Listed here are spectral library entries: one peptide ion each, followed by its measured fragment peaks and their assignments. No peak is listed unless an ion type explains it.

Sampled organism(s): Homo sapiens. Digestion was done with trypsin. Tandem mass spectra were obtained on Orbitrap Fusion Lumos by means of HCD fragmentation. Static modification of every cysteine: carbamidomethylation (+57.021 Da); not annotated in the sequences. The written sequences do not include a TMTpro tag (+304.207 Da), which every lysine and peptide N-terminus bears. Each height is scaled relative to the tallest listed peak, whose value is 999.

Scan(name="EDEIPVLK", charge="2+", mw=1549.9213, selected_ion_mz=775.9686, ions={
    305.214: (88, "cleaved tag"),
    434.257: (105, "b1"),
    451.320: (314, "y1"),
    549.284: (240, "b2"),
    564.404: (246, "y2"),
    650.332: (131, "a3"),
    663.472: (40, "y3"),
    678.327: (625, "b3"),
    760.525: (999, "y4"),
    763.416: (148, "a4"),
    766.962: (36, "precursor-H2O 2+"),
    791.411: (684, "b4"),
    873.609: (92, "y5"),
    888.462: (45, "b5"),
    987.532: (192, "b6"),
    1002.651: (81, "y6"),
    1100.615: (138, "b7"),
    1117.677: (47, "y7")
})
Match probability: 0.99

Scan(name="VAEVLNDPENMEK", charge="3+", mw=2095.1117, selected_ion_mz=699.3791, ions={
    199.107: (186, "internal PE-CO"),
    227.102: (237, "internal PE"),
    305.214: (125, "cleaved tag"),
    341.145: (311, "internal PEN"),
    342.130: (76, "internal DPE"),
    343.161: (90, "internal LND"),
    376.288: (76, "a1"),
    404.283: (310, "b1"),
    451.320: (696, "y1"),
    472.186: (93, "internal PENM"),
    475.320: (170, "b2"),
    517.763: (93, "y6-NH3 2+"),
    526.274: (126, "y6 2+"),
    562.352: (306, "y2-H2O"),
    580.363: (715, "y2"),
    604.363: (924, "b3"),
    675.437: (87, "a4"),
    685.420: (78, "b4-H2O"),
    703.431: (999, "b4"),
    711.404: (301, "y3"),
    816.516: (334, "b5"),
    825.446: (300, "y4"),
    930.559: (141, "b6"),
    954.489: (78, "y5"),
    1028.561: (82, "b7-NH3"),
    1045.585: (568, "b7"),
    1051.542: (165, "y6")
})
Match probability: 0.99